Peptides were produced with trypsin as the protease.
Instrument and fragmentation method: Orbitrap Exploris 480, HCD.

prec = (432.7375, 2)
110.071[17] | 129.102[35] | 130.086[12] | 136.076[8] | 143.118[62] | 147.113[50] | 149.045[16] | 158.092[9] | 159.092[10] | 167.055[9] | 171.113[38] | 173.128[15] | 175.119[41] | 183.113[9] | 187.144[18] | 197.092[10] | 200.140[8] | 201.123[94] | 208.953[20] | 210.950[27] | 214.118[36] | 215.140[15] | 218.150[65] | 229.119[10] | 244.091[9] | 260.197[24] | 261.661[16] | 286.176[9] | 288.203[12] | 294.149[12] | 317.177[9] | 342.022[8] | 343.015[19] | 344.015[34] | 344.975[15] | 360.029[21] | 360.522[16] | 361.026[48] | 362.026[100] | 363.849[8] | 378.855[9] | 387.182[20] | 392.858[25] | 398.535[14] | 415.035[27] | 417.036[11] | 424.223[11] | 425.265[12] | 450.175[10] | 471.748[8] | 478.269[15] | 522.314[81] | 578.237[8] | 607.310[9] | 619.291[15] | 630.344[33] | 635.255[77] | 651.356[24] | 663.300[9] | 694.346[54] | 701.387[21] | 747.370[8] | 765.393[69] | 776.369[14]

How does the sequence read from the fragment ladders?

Neutral mass 863.460 Da (precursor m/z 432.7375, 2+).

y series read C-terminus first; origin at water plus a proton (19.018):
y1 175.119: +156.101 = R
y2 288.203: +113.084 = L/I
y3 425.265: +137.062 = H
y4 522.314: +97.049 = P
y5 651.356: +129.042 = E
y6 765.393: +114.037 = N
From the last y ion to the whole peptide (MH+): 99.07 = V

VNEPHIR is the matched peptide, and its calculated mass is 863.461 Da. The ladders do not distinguish L from I.

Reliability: 0.99
Interpreted peaks: {"immonium H": 110.071, "y1-NH3": 158.092, "y1": 175.119, "b2-NH3": 197.092, "b2": 214.118, "y4²⁺": 261.661, "y2": 288.203, "y5-H2O²⁺": 317.177, "prec-NH3²⁺": 424.223, "y3": 425.265, "y4": 522.314, "y5": 651.356, "y6": 765.393}